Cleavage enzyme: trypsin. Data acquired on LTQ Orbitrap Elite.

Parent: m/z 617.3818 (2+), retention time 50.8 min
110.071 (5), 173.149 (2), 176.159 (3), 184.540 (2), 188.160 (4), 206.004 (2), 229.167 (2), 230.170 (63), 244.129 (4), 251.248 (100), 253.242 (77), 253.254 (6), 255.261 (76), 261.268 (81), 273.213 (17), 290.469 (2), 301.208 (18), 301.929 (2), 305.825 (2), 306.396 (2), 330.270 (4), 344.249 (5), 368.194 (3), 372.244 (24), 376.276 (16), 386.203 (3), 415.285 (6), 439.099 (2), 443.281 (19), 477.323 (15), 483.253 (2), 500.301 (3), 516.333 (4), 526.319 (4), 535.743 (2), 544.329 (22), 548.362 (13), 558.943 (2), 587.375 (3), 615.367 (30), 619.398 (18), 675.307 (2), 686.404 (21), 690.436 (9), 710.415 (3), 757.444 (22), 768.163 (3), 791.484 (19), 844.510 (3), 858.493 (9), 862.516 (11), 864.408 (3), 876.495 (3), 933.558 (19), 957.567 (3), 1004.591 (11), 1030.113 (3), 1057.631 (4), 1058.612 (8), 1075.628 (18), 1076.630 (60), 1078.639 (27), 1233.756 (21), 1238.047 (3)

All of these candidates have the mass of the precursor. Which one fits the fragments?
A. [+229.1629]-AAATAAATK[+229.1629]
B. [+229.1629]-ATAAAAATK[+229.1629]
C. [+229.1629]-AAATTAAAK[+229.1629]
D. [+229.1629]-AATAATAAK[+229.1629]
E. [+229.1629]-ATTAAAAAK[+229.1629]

A, that is, [+229.1629]-AAATAAATK[+229.1629]. Count of matched b and y ions: 16 for A, 12 for B, 10 for C, 10 for D and 4 for E.

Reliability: almost certain, 99%
Annotation:
ion	m/z
cleaved tag	230.170
internal AAT	244.129
a_1	273.213
b_1	301.208
a_2	344.249
b_2	372.244
y_1	376.276
a_3	415.285
b_3	443.281
y_2	477.323
a_4	516.333
b_4-H2O	526.319
b_4	544.329
y_3	548.362
a_5	587.375
b_5	615.367
y_4	619.398
b_6	686.404
y_5	690.436
b_7	757.444
y_6	791.484
y_7-H2O	844.510
b_8	858.493
y_7	862.516
y_8	933.558
p	1233.756